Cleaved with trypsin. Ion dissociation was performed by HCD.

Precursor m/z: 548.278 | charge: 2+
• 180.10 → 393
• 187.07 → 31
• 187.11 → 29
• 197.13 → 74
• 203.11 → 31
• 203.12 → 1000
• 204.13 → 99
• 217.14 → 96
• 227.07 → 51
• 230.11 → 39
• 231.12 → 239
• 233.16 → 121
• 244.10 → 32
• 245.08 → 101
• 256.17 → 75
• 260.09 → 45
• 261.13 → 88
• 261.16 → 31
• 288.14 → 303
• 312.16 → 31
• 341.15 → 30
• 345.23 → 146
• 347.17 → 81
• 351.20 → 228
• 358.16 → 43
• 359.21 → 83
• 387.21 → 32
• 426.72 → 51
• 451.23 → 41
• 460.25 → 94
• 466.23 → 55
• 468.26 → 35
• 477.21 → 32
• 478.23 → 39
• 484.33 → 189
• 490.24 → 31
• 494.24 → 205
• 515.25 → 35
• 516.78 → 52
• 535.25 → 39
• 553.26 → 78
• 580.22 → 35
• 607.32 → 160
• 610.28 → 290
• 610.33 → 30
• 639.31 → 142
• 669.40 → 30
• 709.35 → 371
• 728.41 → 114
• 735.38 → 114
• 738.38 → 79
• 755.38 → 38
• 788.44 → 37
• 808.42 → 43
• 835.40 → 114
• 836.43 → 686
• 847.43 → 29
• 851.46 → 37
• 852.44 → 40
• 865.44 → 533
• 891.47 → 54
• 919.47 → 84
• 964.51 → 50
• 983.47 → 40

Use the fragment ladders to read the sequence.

The precursor appears at m/z 548.278 with charge 2+; its neutral mass is 1094.541 Da.

y ions: C-terminus first, starting mass water plus a proton (19.018):
y2 204.13: +185.11 = a gap that could be G + K
y3 351.20: +147.07 = F
y4 466.23: +115.03 = D
y5 553.26: +87.03 = S
y6 610.28: +57.02 = G
y7 709.35: +99.07 = V
y8 808.42: +99.07 = V
y9 865.44: +57.02 = G
y10 964.51: +99.07 = V
What is left from the last y ion to MH+: 131.04 = M

With a proton (1.007) as the starting point, the b ladder from the N-terminus reads:
b2 231.12: +230.11 = a gap that could be M + V
b3 288.14: +57.02 = G
b4 387.21: +99.07 = V

These singly charged ions give only part of the sequence: MVGVVGSDF(185.11 Da).

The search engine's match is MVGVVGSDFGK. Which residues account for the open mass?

185.11 Da is GK, whose residues add up to 185.116.
Its calculated mass is 1094.543 Da, and the precursor gives 1094.541.

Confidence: 99%
What each peak is: [(187.11, "y2-NH3"), (203.12, "a2"), (204.13, "y2"), (231.12, "b2"), (256.17, "int. VGV"), (260.09, "int. GSD"), (288.14, "b3"), (351.20, "y3"), (359.21, "a4"), (387.21, "b4"), (466.23, "y4"), (535.25, "y5-H2O"), (553.26, "y5"), (610.28, "y6"), (709.35, "y7"), (808.42, "y8"), (847.43, "y9-H2O"), (865.44, "y9"), (964.51, "y10")]
Likely co-fragmented peptide: LM(ox)TQLFGDR/2 at m/z 548.78, with b2 261.13, y3 347.17, b4 490.24, y4 494.24, y5 607.32, y6 735.38, y7 836.43, y8 983.47